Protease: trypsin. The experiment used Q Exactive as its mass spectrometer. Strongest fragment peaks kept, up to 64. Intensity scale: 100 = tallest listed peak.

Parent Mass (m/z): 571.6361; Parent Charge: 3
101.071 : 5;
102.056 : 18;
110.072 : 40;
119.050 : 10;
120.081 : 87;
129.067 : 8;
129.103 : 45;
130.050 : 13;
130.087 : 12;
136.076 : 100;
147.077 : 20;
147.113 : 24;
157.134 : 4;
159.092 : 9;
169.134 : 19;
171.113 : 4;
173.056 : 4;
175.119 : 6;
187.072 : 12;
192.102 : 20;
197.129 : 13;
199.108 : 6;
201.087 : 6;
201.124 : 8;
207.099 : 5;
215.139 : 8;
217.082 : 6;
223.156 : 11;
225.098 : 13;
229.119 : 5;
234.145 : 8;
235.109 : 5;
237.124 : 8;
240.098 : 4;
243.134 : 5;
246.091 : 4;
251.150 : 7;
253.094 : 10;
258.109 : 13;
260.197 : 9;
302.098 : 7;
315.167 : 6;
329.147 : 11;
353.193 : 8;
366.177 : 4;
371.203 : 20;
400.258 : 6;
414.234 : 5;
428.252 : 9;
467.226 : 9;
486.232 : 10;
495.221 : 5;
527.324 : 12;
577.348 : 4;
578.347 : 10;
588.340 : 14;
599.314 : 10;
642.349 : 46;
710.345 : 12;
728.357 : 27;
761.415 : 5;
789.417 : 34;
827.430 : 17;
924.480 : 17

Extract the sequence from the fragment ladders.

Precursor: m/z 571.6361; charge: 3+; neutral mass: 1711.886 Da.

y ladder, starting at 19.018 for water plus a proton, read from the C-terminus:
y1 147.113: +128.095 = K
y2 234.145: +87.032 = S
y3 371.203: +137.058 = H
y4 486.232: +115.029 = D
y5 599.314: +113.082 = L/I
y6 728.357: +129.043 = E
y7 827.430: +99.073 = V
y8 924.480: +97.050 = P
Last y -> MH+ (whole peptide): 788.41 = an open gap

b series read N-terminus first; origin at a proton (1.007):
b 315.167: +314.160 = a gap consistent with K + W
b 428.252: +113.085 = L/I
b 527.324: +99.072 = V
b 642.349: +115.025 = D
b 789.417: +147.068 = F

The steps fix <gap 314.160>LVDFPVELDHSK, where a mass stands for residues that they leave open. Read L as L or I.

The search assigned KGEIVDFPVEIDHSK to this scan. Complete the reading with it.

KGE accounts for the 314.160 gap (calc. 314.159).
Total: 1711.878 Da calculated, 1711.886 Da from the precursor.

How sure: 0.99
Explained peaks:
* 102.056 = immonium E
* 110.072 = immonium H
* 120.081 = immonium F
* 129.103 = y1-H2O
* 130.087 = y1-NH3
* 147.113 = y1
* 169.134 = int PV-CO
* 187.072 = int GE
* 197.129 = int PV
* 201.124 = int VE-CO
* 215.139 = int EI-CO
* 225.098 = int HS
* 229.119 = int VE
* 234.145 = y2
* 235.109 = y4-NH3 2+
* 243.134 = int EI
* 253.094 = int DH
* 315.167 = b3
* 353.193 = y3-H2O
* 366.177 = int IDH
* 371.203 = y3
* 400.258 = a4
* 428.252 = b4
* 486.232 = y4
* 495.221 = int EIDH
* 527.324 = b5
* 599.314 = y5
* 642.349 = b6
* 710.345 = y6-H2O
* 728.357 = y6
* 761.415 = a7
* 789.417 = b7
* 827.430 = y7
* 924.480 = y8